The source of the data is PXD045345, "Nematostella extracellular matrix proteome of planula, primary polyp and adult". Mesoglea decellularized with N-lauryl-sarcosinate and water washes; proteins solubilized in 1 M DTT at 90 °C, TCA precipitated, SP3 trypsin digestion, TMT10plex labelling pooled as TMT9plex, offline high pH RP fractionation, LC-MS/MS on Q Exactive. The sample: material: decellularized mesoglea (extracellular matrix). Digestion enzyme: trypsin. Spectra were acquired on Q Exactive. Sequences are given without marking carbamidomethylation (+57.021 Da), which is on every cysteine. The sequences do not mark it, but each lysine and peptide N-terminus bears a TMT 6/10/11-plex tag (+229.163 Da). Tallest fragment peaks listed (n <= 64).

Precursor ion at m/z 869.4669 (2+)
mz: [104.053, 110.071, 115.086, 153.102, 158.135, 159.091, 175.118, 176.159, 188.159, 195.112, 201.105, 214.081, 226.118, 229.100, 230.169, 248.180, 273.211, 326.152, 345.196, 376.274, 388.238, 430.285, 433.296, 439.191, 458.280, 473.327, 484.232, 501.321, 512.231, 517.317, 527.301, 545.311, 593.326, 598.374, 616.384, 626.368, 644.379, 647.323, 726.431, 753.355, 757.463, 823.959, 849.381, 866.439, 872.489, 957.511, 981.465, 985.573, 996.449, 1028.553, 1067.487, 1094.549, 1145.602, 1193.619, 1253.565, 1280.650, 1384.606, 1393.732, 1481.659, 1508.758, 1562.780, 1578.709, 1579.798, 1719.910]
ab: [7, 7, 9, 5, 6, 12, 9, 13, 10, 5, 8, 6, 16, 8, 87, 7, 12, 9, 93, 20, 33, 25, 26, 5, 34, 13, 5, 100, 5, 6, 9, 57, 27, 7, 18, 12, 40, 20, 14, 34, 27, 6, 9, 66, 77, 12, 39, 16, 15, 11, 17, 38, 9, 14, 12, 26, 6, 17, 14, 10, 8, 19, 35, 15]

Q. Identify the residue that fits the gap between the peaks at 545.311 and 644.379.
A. The spacing of 99.068 matches valine (V), whose residue mass is 99.068.

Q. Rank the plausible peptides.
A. DISVLDLCCGK
Certainty: confident

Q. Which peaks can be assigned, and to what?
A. 230.17 tag ion; 345.20 b1; 376.27 y1; 430.29 a2; 433.30 y2; 458.28 b2; 517.32 a3; 527.30 b3-H2O; 545.31 b3; 593.33 y3; 616.38 a4; 626.37 b4-H2O; 644.38 b4; 753.36 y4; 757.46 b5; 866.44 y5; 872.49 b6; 981.47 y6; 985.57 b7; 1094.55 y7; 1145.60 b8; 1193.62 y8; 1280.65 y9; 1393.73 y10

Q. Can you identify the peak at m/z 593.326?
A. m/z 593.326 is identified as y3, representing the last 3 residues (CGK), charge 1+.

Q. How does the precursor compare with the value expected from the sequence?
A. From the calculated m/z, 869.4676, an error of -0.8 ppm follows.